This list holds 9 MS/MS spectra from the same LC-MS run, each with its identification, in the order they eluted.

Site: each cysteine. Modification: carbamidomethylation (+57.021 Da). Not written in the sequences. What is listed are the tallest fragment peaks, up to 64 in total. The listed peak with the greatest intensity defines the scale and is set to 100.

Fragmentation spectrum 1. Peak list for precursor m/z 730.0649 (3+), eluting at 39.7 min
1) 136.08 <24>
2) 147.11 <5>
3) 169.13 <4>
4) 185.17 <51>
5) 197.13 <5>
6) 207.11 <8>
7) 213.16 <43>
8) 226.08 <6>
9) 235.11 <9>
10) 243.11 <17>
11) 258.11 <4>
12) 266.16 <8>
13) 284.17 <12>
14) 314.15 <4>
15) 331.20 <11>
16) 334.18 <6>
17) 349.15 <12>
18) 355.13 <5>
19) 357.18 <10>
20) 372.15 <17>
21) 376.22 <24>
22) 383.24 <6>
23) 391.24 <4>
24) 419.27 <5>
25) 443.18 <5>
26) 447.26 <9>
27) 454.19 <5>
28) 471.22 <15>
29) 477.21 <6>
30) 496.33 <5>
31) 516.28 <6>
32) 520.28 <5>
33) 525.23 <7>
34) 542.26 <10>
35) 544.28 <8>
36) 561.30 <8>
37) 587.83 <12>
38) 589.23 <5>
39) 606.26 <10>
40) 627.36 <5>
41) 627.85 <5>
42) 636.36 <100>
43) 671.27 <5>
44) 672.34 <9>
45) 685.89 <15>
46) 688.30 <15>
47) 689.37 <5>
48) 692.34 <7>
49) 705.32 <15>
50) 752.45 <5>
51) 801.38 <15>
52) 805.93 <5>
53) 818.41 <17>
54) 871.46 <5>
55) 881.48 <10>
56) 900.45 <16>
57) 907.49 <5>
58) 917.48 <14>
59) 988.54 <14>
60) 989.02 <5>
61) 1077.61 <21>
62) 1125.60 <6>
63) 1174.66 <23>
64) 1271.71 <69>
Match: IVYANQEVPPPVEQQLVHK, probability 99%
Peak annotations: Imm-Y (136.08); y(1) (147.11); int(VP-CO) (169.13); a(2) (185.17); int(VP) (197.13); int(YA-CO) (207.11); b(2) (213.16); int(YA) (235.11); int(NQ) (243.11); int(QE) (258.11); y(2)-H2O (266.16); y(2) (284.17); int(ANQ) (314.15); int(VYA) (334.18); int(YAN) (349.15); int(QEV) (357.18); int(NQE) (372.15); b(3) (376.22); y(3) (383.24); int(VPPP) (391.24); a(4) (419.27); b(4) (447.26); int(NQEV) (471.22); int(YANQ) (477.21); y(4) (496.33); int(PPPVE) (520.28); b(5)-NH3 (544.28); b(5) (561.30); y(10)++ (587.83); y(11)-H2O++ (627.36); y(11)++ (636.36); b(6)-NH3 (672.34); y(12)++ (685.89); b(6) (689.37); y(6) (752.45); b(7)-NH3 (801.38); y(14)-NH3++ (805.93); b(7) (818.41); y(15)++ (871.46); y(7) (881.48); b(8)-NH3 (900.45); b(8) (917.48); y(9) (1077.61); y(10) (1174.66); y(11) (1271.71)

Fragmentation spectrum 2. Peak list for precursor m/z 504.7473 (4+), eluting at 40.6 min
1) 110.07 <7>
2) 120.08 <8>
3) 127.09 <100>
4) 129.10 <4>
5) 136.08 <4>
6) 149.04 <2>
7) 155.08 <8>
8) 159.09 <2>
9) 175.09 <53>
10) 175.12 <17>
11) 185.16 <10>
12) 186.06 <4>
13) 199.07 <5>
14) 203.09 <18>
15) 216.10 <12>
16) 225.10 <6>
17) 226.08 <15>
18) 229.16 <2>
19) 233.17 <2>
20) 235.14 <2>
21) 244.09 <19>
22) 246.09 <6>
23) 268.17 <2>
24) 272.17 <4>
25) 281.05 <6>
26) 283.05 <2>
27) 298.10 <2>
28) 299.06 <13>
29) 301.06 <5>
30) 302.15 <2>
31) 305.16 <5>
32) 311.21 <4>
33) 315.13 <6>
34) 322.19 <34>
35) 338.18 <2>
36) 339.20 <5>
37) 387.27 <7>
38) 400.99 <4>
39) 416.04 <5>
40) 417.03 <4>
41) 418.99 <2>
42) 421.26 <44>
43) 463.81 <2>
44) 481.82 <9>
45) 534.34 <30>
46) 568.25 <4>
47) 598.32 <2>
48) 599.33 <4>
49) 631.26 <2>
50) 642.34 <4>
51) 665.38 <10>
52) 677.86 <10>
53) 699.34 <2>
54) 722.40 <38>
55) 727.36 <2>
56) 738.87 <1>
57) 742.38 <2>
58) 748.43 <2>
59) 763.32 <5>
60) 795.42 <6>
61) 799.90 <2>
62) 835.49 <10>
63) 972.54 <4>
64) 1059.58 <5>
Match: SKAMN(deam)EASHSHLGMLVFR, probability 85%; else something else, probability 15%
Peak annotations: Imm-H (110.07); Imm-F (120.08); y(1) (175.12); int(LGM) (302.15); y(2)-NH3 (305.16); y(2) (322.19); int(SHL) (338.18); y(3) (421.26); y(4) (534.34); y(11)++ (642.34); y(5) (665.38); y(12)++ (677.86); y(6) (722.40); y(13)++ (742.38); y(14)++ (799.90); y(7) (835.49); y(8) (972.54); y(9) (1059.58)

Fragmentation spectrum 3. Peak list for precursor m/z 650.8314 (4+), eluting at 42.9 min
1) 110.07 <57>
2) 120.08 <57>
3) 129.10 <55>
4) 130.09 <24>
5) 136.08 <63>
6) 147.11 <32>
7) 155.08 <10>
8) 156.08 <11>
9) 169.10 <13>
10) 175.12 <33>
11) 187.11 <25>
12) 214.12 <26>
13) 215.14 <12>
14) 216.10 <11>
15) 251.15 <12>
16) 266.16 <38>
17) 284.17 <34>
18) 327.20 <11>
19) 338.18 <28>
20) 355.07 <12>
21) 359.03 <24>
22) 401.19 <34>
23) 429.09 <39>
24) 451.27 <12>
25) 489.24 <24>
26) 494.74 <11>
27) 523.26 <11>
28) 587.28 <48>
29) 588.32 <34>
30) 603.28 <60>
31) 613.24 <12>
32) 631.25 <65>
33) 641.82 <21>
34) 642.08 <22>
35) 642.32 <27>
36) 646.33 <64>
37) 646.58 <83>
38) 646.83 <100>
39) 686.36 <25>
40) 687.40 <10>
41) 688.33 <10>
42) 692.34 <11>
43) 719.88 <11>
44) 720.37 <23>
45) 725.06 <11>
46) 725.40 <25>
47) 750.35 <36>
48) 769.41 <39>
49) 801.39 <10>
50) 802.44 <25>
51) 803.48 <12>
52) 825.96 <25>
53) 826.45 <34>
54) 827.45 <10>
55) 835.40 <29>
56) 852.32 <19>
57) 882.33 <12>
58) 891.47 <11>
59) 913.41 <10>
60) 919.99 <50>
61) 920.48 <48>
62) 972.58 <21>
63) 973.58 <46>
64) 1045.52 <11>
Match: EASHSHLGMLVFREEIETHLHK, probability 90%
Peak annotations: Imm-H (110.07); Imm-F (120.08); y(1)-H2O (129.10); y(1)-NH3 (130.09); y(1) (147.11); y(2)-H2O (266.16); y(2) (284.17); int(SHL) (338.18); b(8)-H2O++ (401.19); b(13)+++ (489.24); b(10)-H2O++ (523.26); b(6)-H2O (631.25); y(10)++ (646.33); parent-NH3++++ (646.58); parent-NH3++++ 13C (646.83); y(11)++ (719.88); y(12)++ (769.41); y(13)++ (825.96); y(14)++ (891.47); y(15)++ (919.99)

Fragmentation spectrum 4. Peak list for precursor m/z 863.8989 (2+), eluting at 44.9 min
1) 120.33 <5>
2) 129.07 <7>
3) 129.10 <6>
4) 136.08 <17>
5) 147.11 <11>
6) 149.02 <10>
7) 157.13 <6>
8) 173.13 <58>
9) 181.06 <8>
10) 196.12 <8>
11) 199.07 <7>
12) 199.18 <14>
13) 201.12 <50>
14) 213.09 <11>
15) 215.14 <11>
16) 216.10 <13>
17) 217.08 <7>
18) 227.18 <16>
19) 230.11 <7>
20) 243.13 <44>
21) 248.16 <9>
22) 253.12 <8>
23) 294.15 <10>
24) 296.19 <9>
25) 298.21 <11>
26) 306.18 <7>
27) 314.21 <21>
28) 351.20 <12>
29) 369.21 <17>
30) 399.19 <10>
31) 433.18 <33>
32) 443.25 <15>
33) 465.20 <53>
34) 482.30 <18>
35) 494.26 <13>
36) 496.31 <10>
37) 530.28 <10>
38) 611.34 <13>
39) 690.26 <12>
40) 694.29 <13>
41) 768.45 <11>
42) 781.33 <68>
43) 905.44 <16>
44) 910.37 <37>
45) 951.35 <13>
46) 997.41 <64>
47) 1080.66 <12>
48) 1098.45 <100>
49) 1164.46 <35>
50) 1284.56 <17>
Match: SILESVTSESNFHNY, probability 99%
Peak annotations: Imm-Y (136.08); a(2) (173.13); int(ES-H2O) (199.07); int(IL-CO) (199.18); b(2) (201.12); int(LE-CO) (215.14); int(ES) (217.08); int(IL) (227.18); int(LE) (243.13); b(3)-H2O (296.19); b(3) (314.21); y(3) (433.18); b(4) (443.25); b(5) (530.28); b(6)-H2O (611.34); y(5) (694.29); y(6) (781.33); y(7) (910.37); y(8) (997.41); y(9) (1098.45); y(11) (1284.56)

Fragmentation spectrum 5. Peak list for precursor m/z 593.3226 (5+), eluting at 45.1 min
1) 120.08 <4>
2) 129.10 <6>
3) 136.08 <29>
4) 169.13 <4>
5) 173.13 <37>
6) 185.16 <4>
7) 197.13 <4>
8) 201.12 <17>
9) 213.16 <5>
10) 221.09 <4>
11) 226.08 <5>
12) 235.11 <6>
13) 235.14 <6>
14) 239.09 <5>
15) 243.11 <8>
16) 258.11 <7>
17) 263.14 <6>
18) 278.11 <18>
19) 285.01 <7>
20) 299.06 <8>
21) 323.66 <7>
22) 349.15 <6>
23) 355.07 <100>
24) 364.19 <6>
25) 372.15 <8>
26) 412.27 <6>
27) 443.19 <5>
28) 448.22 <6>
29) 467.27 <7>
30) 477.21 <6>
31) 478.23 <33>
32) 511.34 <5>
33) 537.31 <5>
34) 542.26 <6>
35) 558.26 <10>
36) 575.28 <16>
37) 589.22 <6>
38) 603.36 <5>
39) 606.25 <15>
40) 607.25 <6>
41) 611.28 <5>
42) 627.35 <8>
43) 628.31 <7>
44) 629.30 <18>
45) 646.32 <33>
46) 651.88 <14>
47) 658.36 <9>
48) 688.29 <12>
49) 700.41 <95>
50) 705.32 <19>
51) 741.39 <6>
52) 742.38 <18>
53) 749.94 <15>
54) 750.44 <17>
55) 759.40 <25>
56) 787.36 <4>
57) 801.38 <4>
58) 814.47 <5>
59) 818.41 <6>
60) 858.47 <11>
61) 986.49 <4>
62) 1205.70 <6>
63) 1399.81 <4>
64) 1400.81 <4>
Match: SLYNPAIVYANQEVPPPVEQQLVHKK at M+1, probability 90%
Peak annotations: y(1)-H2O (129.10); Imm-Y (136.08); int(VP-CO) (169.13); a(2) (173.13); int(IV-CO) (185.16); int(VP) (197.13); b(2) (201.12); int(IV) (213.16); int(YA) (235.11); int(VY-CO) (235.14); int(NQ) (243.11); int(QE) (258.11); int(VY) (263.14); int(YN) (278.11); int(YAN) (349.15); b(3) (364.19); int(NQE) (372.15); y(3) (412.27); int(ANQE) (443.19); int(VYAN) (448.22); y(12)+++ (467.27); int(YANQ) (477.21); b(4) (478.23); y(4) (511.34); b(5)-NH3 (558.26); b(5) (575.28); y(10)++ (603.36); b(6)-H2O (628.31); b(6)-NH3 (629.30); b(6) (646.32); y(11)++ (651.88); y(12)++ (700.41); b(7)-H2O (741.39); b(7)-NH3 (742.38); y(13)++ (749.94); y(13)++ 13C (750.44); b(7) (759.40); y(14)++ (814.47); b(8) (858.47); y(10) (1205.70); y(12) (1399.81); y(12) 13C (1400.81)

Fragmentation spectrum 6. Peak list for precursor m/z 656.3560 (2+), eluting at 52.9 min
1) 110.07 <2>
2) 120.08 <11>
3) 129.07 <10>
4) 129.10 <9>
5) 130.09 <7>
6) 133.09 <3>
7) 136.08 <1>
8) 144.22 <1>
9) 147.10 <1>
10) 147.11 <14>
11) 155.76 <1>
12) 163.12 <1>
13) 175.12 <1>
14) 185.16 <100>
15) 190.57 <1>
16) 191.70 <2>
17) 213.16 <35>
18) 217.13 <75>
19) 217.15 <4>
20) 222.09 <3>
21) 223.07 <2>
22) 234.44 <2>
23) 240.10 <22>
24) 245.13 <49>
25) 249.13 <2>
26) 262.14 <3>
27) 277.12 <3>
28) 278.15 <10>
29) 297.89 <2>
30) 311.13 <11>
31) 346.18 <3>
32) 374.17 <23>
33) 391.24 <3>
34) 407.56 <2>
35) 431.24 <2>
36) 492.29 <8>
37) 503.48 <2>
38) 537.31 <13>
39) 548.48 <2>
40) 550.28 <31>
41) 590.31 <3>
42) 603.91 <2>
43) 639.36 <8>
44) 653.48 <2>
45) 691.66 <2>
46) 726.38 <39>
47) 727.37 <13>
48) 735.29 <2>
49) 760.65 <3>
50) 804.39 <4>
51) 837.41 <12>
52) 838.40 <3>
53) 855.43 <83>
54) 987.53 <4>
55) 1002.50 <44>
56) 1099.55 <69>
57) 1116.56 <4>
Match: VIPFESFTLMK, probability 99%
Peak annotations: Imm-F (120.08); y(1)-H2O (129.10); y(1)-NH3 (130.09); y(1) (147.11); a(2) (185.16); b(2) (213.16); int(PF-CO) (217.13); int(PF) (245.13); int(FT) (249.13); int(FE) (277.12); y(2) (278.15); int(TLM) (346.18); int(PFE) (374.17); y(3) (391.24); y(4) (492.29); y(9)++ (550.28); y(5) (639.36); y(6) (726.38); y(7)-H2O (837.41); y(7)-NH3 (838.40); y(7) (855.43); y(8) (1002.50); y(9) (1099.55)

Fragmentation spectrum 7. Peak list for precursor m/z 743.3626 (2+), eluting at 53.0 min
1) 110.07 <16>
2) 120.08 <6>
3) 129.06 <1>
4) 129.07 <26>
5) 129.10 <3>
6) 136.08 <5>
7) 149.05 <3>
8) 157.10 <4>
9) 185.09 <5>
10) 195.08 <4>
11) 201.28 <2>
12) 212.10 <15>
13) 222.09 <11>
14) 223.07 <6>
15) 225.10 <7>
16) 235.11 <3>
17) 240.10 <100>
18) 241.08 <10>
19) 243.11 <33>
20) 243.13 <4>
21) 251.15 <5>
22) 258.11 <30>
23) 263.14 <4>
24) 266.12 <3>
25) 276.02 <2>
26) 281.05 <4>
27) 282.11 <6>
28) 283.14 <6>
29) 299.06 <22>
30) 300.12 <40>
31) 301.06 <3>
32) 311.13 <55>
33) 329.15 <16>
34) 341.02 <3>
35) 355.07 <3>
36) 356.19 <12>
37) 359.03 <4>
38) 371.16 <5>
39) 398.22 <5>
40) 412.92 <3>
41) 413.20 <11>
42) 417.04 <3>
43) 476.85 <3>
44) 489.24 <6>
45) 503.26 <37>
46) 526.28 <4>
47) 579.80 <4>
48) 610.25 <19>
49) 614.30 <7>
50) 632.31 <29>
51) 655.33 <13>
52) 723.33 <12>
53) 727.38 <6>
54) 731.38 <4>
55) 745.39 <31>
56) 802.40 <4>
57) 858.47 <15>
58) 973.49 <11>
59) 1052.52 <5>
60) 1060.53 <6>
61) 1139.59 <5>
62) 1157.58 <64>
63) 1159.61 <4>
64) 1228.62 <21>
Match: EQAPSDLLEFLHS, probability 99%
Peak annotations: Imm-H (110.07); Imm-F (120.08); int(PS-CO) (157.10); int(PS) (185.09); y(2)-H2O (225.10); b(2)-H2O (240.10); b(2)-NH3 (241.08); y(2) (243.11); int(LE) (243.13); int(LH) (251.15); b(2) (258.11); int(PSD-H2O) (282.11); int(PSD) (300.12); b(3)-H2O (311.13); b(3) (329.15); y(3) (356.19); int(APSD) (371.16); int(FLH) (398.22); int(PSDL) (413.20); y(4) (503.26); b(6)-H2O (610.25); y(5)-H2O (614.30); y(5) (632.31); int(PSDLLE) (655.33); b(7)-H2O (723.33); y(6)-H2O (727.38); y(6) (745.39); y(7) (858.47); y(8) (973.49); y(9) (1060.53); y(10) (1157.58); y(11) (1228.62)

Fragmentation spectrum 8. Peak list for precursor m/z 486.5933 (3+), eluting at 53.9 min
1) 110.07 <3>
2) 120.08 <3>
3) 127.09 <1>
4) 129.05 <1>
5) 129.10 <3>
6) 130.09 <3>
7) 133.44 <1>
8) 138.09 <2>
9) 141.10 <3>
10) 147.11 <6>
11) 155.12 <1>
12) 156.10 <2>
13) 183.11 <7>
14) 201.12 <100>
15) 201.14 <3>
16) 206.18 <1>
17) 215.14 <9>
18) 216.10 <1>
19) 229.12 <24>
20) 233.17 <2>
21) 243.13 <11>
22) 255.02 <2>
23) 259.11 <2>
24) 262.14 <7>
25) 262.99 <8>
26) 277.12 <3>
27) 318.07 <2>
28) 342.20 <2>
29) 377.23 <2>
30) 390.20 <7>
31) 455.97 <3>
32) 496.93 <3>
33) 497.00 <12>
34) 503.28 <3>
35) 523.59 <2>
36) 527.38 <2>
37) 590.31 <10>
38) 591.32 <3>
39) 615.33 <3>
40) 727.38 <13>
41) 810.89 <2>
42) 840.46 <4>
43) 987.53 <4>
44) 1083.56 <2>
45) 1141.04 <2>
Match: DLLEFLHSQIDK, probability 99%
Peak annotations: Imm-H (110.07); Imm-F (120.08); y(1)-H2O (129.10); y(1)-NH3 (130.09); y(1) (147.11); a(2) (201.12); int(LE-CO) (215.14); int(SQ) (216.10); b(2) (229.12); int(LE) (243.13); int(EF-H2O) (259.11); y(2) (262.14); int(EF) (277.12); b(3) (342.20); int(LEF) (390.20); y(4) (503.28); y(5) (590.31); y(10)++ (615.33); y(6) (727.38); y(7) (840.46); y(8) (987.53); b(9) (1083.56)

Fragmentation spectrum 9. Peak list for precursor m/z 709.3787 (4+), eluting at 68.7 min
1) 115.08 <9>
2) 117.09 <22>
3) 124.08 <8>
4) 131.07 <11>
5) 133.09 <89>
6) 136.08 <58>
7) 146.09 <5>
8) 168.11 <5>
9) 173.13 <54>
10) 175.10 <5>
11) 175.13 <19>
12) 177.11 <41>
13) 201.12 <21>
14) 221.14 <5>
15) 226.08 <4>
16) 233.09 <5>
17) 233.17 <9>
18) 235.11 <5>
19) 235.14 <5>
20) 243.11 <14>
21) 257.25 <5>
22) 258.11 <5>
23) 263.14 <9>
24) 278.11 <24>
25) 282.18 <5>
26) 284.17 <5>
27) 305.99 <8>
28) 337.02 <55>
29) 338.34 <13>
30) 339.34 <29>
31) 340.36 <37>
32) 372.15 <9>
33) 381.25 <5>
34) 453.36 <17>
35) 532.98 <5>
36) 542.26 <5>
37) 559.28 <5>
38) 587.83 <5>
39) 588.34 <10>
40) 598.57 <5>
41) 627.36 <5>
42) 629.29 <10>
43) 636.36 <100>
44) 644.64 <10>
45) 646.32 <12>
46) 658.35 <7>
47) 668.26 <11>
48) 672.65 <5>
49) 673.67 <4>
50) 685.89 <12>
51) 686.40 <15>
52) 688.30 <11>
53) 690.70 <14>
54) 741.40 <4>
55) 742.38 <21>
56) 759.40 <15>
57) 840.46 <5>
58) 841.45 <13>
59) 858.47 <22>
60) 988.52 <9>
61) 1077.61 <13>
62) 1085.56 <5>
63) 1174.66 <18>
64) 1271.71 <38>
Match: SLYNPAIVYANQEVPPPVEQQLVHK at M+1, probability 90%
Peak annotations: Imm-Y (136.08); a(2) (173.13); b(2) (201.12); int(YA) (235.11); int(VY-CO) (235.14); int(NQ) (243.11); int(QE) (258.11); int(VY) (263.14); int(YN) (278.11); int(PAI) (282.18); y(2) (284.17); int(NQE) (372.15); int(PAIV) (381.25); y(10)++ (587.83); y(10)++ 13C (588.34); y(11)-H2O++ (627.36); b(6)-NH3 (629.29); y(11)++ (636.36); b(6) (646.32); y(12)++ (685.89); y(12)++ 13C (686.40); b(7)-H2O (741.40); b(7)-NH3 (742.38); b(7) (759.40); b(8)-H2O (840.46); b(8)-NH3 (841.45); b(8) (858.47); y(17)++ (988.52); y(9) (1077.61); y(10) (1174.66); y(11) (1271.71)

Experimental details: The sample is from Homo sapiens. For these spectra the fragmentation method was HCD.